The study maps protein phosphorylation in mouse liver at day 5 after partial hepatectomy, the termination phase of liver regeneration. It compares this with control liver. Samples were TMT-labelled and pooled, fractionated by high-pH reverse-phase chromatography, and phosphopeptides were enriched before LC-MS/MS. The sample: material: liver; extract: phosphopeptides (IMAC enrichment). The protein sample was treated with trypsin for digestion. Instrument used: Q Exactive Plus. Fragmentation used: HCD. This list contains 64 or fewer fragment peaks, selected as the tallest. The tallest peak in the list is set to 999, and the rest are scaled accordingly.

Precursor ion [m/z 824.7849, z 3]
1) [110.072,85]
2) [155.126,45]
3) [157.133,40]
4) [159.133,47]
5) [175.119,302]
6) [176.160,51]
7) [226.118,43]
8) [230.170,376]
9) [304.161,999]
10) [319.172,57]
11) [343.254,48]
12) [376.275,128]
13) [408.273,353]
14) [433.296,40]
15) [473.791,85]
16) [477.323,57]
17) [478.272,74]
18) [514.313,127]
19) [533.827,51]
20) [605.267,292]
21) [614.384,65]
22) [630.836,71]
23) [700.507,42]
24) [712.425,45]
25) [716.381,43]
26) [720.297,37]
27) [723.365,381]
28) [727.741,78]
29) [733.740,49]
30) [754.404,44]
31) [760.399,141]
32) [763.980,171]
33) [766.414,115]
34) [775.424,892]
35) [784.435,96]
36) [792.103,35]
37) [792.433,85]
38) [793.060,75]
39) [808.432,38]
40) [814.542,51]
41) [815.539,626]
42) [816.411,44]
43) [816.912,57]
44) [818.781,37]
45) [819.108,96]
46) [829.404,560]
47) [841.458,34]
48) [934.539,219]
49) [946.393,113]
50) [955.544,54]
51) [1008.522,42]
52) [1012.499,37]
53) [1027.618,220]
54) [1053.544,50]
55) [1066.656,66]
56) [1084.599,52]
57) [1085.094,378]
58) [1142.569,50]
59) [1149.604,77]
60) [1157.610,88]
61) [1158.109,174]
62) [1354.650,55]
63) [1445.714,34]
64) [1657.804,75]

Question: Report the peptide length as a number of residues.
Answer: Peptide length = 15 residues.

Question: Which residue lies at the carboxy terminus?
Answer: Arginine, i.e. R.

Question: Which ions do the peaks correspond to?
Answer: 175.119 -> y1 +R, 304.161 -> y2 +E, 605.267 -> y4 +WD, 720.297 -> y5 +D, 946.393 -> y7 +PE, 1445.714 -> y10 +AAK[+229.1629], 723.365 -> y10++, 1657.804 -> y12 +PD, 829.404 -> y12++, 343.254 -> b1 +[+229.1629]-I, 700.507 -> b2 +K[+229.1629], 815.539 -> b3 +D, 408.273 -> b3++, 1027.618 -> b5 +PD, 514.313 -> b5++, 763.980 -> b8++ +AAK[+229.1629], 934.539 -> b11++ +PED, 1085.094 -> b13++ +WD, 1149.604 -> b14++ +E, 818.781 -> parent-H2O+++, 819.108 -> parent-NH3+++, 230.170 -> cleaved tag

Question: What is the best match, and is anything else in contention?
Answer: {"[+229.1629]-IK[+229.1629]DPDAAK[+229.1629]PEDWDER": "99%"}

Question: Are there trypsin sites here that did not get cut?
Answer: Missed sites: 1, after K2.

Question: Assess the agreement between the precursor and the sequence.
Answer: The calculated m/z is 824.7828, so the error is +2.6 ppm.